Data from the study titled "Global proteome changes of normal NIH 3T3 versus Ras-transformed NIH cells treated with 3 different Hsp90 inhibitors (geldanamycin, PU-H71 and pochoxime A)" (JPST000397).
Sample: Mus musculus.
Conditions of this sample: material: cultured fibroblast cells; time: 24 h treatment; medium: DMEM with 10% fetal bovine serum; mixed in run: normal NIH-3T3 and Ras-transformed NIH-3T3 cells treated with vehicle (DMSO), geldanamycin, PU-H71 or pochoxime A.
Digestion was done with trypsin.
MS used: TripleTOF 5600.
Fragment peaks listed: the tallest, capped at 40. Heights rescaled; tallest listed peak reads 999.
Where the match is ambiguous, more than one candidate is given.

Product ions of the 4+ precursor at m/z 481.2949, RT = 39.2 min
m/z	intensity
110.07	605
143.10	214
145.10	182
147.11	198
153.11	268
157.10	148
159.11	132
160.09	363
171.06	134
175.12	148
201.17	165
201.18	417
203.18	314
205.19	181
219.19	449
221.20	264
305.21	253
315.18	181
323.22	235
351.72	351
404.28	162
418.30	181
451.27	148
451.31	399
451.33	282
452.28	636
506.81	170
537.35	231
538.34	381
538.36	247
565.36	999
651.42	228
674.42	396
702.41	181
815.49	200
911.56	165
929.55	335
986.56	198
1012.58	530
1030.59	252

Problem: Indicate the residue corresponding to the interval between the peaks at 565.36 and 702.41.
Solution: The difference is 137.05, which corresponds to histidine (H), residue mass 137.06.

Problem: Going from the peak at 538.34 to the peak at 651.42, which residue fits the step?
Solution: Measured gap 113.08 versus residue mass 113.08: a match to leucine or isoleucine (L/I).

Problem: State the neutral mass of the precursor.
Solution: It comes to 1921.150 Da, via (m/z − 1.00728) × 4.

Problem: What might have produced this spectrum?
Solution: [iTRAQ8plex]-FLHLNTLQLSK[iTRAQ8plex]
ID confidence: 0.99

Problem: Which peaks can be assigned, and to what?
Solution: 565.36 [b2]; 452.28 [b1]; 110.07 [immonium H]; 1012.58 [b6-H2O]; 451.31 [y1]; 674.42 [a3]; 538.34 [y2]; 351.72 [b3++]; 929.55 [b5]; 305.21 [whole tag]; 1030.59 [b6]; 651.42 [y3]; 815.49 [b4]; 702.41 [b3]

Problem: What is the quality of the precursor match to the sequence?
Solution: The error is -5.5 ppm, given a calculated m/z of 481.2975.

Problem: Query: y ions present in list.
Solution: y1, y2 and y3.